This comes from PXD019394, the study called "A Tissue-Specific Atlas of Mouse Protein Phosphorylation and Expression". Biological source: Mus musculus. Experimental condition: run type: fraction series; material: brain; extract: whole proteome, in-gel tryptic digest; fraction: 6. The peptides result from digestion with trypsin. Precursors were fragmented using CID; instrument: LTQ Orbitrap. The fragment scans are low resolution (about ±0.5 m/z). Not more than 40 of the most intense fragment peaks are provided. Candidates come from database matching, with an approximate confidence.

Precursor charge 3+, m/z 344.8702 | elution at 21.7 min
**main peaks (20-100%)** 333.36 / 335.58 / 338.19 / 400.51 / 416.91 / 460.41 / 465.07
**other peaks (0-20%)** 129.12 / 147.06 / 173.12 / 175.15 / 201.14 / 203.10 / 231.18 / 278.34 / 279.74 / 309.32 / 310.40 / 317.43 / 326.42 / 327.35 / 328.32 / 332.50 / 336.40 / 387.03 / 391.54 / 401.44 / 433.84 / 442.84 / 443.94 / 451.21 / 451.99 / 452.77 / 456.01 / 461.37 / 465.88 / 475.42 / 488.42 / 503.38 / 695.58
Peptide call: LSHHLQGLK (0.99)
Calculated mass: 1031.5876 Da; Error: +1.1 ppm; Explained intensity: 49%; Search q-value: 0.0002; Organism: Mus musculus; Neutral mass: 1031.589 Da; Order not shown by the fragments: L5-L8
Assigned peaks: 129.12 = y1-H2O; 147.06 = y1; 173.12 = a2; 201.14 = b2; 279.74 = y5++; 310.40 = a3; 338.19 = b3; 416.91 = y7++; 443.94 = b8++; 451.21 = y8-H2O++; 460.41 = y8++; 475.42 = b4; 695.58 = y6